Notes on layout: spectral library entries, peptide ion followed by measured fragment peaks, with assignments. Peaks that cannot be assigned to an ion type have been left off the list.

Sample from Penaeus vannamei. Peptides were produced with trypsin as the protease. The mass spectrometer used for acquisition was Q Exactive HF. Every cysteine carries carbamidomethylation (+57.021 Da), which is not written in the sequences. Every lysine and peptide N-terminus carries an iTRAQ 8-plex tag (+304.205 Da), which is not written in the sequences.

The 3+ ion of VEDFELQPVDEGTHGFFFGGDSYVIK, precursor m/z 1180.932
110.072 48 immonium H
136.076 12 immonium Y
169.134 8 internal-PV-CO
195.088 10 internal-HG
197.129 5 internal-PV
242.150 4 internal-LQ
245.076 4 internal-ED
277.118 4 internal-FE
296.134 3 internal-GTH
305.210 26 cleaved tag
312.155 11 internal-PVD
342.156 5 internal-HGF
376.285 13 a(1)
392.147 4 internal-EDF
404.279 73 b(1)
441.198 7 internal-PVDE
451.316 100 y(1)
505.329 4 a(2)
533.322 30 b(2)
564.401 39 y(2)
599.266 4 internal-PVDEGT
648.350 61 b(3)
663.469 14 y(3)
767.424 4 a(4)
795.419 16 b(4)
826.534 5 y(4)
889.463 12 y(13)^2
896.460 6 a(5)
913.570 19 y(5)
924.461 49 b(5)
941.957 4 b(14)-H2O^2
950.962 6 b(14)^2
979.478 14 b(15)^2
1009.553 3 a(6)
1024.516 4 y(16)-NH3^2
1033.021 4 y(16)^2
1033.522 6 y(16)^2 iso1
1037.545 34 b(6)
1053.009 9 b(16)^2
1085.621 6 y(7)
1126.548 6 b(17)^2
1137.606 7 a(7)
1142.637 19 y(8)
1147.594 4 b(7)-H2O
1165.604 67 b(7)
1175.263 4 prec-NH3^3
1188.602 10 y(19)^2
1289.707 13 y(9)
1361.724 5 b(9)
1436.769 10 y(10)
1476.748 12 b(10)
1583.839 4 y(11)
1605.800 4 b(11)
1640.865 10 y(12)
1745.864 4 b(13)-H2O
1763.852 4 b(13)
Estimated confidence: 99%